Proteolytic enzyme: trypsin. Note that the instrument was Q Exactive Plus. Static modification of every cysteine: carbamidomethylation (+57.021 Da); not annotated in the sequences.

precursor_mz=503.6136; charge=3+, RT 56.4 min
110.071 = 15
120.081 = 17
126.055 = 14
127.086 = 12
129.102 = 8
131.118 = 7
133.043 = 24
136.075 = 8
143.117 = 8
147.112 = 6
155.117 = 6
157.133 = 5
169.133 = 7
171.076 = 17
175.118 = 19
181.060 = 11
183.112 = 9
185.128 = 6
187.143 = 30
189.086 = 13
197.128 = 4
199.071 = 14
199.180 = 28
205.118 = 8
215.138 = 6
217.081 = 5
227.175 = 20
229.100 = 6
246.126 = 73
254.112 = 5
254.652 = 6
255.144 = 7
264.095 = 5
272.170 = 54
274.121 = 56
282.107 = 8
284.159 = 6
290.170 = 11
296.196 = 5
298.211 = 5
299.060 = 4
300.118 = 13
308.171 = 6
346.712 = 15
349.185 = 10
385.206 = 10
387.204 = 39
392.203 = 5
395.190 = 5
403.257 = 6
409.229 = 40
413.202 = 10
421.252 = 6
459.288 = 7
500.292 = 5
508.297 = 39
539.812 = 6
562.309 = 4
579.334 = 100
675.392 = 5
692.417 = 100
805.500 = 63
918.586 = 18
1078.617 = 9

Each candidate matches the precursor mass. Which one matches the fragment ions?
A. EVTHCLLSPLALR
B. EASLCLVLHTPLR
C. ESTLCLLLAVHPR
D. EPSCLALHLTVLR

Answer: C, ESTLCLLLAVHPR. Matches among the b and y ions: 1 for A, 1 for B, 16 for C and 1 for D.

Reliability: 99%
Ions assigned: {"579.334": "y5+", "692.417": "y6+", "246.126": "internal-LC-CO", "805.500": "y7+", "274.121": "internal-LC", "272.170": "y2+", "409.229": "y3+", "508.297": "y4+", "387.204": "internal-LCL", "187.143": "internal-TL-CO", "199.180": "internal-LL-CO", "133.043": "imm(C(cam))", "227.175": "internal-LL", "175.118": "y1+", "918.586": "y8+", "346.712": "y6++", "110.071": "imm(H)", "199.071": "b2-H2O+", "300.118": "b3-H2O+", "189.086": "a2+", "290.170": "y5++", "413.202": "b4-H2O+", "1078.617": "y9+", "205.118": "y3++", "255.144": "y2-NH3+", "254.652": "y4++", "539.812": "y9++", "215.138": "internal-TL", "308.171": "internal-AVH", "421.252": "internal-LAVH", "403.257": "y7++", "185.128": "internal-LA", "675.392": "y6-NH3+", "217.081": "b2+", "298.211": "internal-LLA", "157.133": "internal-LA-CO", "392.203": "y3-NH3+", "500.292": "internal-LCLL", "562.309": "y5-NH3+", "197.128": "internal-TL-H2O"}